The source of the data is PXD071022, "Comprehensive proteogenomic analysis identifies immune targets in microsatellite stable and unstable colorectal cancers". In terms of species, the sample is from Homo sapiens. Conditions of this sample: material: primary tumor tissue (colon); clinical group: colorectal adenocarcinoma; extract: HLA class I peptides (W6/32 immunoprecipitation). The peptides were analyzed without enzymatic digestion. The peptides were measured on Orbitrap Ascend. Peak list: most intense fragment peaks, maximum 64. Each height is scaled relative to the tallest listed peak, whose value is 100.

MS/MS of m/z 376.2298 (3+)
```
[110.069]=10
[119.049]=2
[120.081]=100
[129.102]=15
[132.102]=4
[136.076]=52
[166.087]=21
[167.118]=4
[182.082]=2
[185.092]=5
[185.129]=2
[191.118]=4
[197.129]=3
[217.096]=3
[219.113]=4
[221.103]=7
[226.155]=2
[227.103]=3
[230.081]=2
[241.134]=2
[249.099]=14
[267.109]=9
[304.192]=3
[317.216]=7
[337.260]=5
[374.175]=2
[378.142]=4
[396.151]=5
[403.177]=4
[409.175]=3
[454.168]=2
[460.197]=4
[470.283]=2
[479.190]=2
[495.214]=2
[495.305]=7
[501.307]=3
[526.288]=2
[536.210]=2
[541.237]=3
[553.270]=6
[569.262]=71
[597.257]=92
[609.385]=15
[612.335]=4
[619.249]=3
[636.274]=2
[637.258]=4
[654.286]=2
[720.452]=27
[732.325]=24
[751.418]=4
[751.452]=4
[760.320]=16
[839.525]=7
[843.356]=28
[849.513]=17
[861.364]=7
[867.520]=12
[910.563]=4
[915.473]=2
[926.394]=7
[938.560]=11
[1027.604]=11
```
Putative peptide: KHKTKVWSL - favoured
Explained peaks: 110.069 -> imm(H), 495.305 -> b(4), 132.102 -> y(1)
Likely interfering peptide: MRDGHYTTF [z=3] - 166.087 -> y(1), 403.177 -> b(3), 460.197 -> b(4), 597.257 -> b(5), 760.320 -> b(6), 861.364 -> b(7)